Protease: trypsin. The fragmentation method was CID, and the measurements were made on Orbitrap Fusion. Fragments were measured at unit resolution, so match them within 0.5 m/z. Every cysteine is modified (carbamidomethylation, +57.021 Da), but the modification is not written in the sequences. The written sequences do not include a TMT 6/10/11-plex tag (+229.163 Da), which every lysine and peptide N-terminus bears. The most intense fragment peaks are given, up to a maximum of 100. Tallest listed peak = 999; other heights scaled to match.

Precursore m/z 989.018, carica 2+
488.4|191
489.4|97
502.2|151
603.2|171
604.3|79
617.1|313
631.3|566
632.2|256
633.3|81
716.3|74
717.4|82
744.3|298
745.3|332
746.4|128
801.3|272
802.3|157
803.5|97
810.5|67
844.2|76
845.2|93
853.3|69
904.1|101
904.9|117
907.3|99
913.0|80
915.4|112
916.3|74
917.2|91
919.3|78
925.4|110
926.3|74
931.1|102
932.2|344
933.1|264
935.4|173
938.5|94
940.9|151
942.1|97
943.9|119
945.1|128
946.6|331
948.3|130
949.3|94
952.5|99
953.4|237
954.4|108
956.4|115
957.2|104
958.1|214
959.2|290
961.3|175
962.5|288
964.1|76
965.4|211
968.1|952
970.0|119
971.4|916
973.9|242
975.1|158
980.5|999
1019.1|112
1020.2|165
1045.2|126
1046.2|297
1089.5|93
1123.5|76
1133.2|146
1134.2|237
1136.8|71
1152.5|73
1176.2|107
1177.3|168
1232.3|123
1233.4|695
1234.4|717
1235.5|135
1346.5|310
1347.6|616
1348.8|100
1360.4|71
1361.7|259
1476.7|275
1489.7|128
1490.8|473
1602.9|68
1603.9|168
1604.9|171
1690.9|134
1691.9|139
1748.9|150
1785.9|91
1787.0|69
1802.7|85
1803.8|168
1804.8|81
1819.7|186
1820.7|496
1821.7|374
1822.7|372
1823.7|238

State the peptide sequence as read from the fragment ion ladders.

Converting the precursor at m/z 989.018 (2+) to neutral mass gives 1976.021 Da.

y series, C-terminal residue first, counted from water plus a proton (19.018):
y ion 488.4: +469.4 = a gap that this step does not resolve
y ion 617.1: +128.7 = E
y ion 745.3: +128.2 = Q
y ion 844.2: +98.9 = V
y ion 1233.4: +389.2 = a gap that this step does not resolve
y ion 1346.5: +113.1 = L/I
y ion 1690.9: +344.4 = a gap that this step does not resolve
From the last y ion to the whole peptide (MH+): 286.1 = G with the terminal +229.16

With a proton (1.007) as the starting point, the b ladder from the N-terminus reads:
b ion 502.2: +501.2 = a gap that this step does not resolve
b ion 631.3: +129.1 = E
b ion 744.3: +113.0 = L/I
b ion 801.3: +57.0 = G
b ion 932.2: +130.9 = M
b ion 1133.2: +201.0 = tentatively N + S, order unknown
b ion 1232.3: +99.1 = V
b ion 1360.4: +128.1 = Q
b ion 1489.7: +129.3 = E
b ion 1602.9: +113.2 = L/I
b ion 1802.7: +199.8 = tentatively A + E, or L/I + S, or T + V, order unknown
Final b -> MH+ less water: 156.3 = R

Given the precursor mass, the b ion at 502.2 and the y ion at 1690.9 break bonds that are 215.1 apart: tentatively N + T, or Q + S, order unknown

Partial sequence: G<gap 215.1>ELGM<gap 201.0>VQEL<gap 199.8>R. L = Leu or Ile.

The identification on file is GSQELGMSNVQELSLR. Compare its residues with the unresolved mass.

Gap 215.1 -> SQ (215.091)
Gap 201.0 -> SN (201.075)
Gap 199.8 -> SL (200.116)
Total: 1976.020 Da calculated, 1976.021 Da from the precursor.

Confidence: very strong, 99%
Assigned peaks: y4 488.4; y5 617.1; y6 745.3; y7 844.2; y11 1233.4; y12 1346.5; y15 1690.9; b3 502.2; b4 631.3; b5 744.3; b6 801.3; b7 932.2; b9 1133.2; b10 1232.3; b11 1360.4; b12 1489.7; b13 1602.9; b15 1802.7; a4 603.2; a5 716.3; b4 13C 632.2; y6 13C 746.4; b6 13C 802.3; y15 13C 1691.9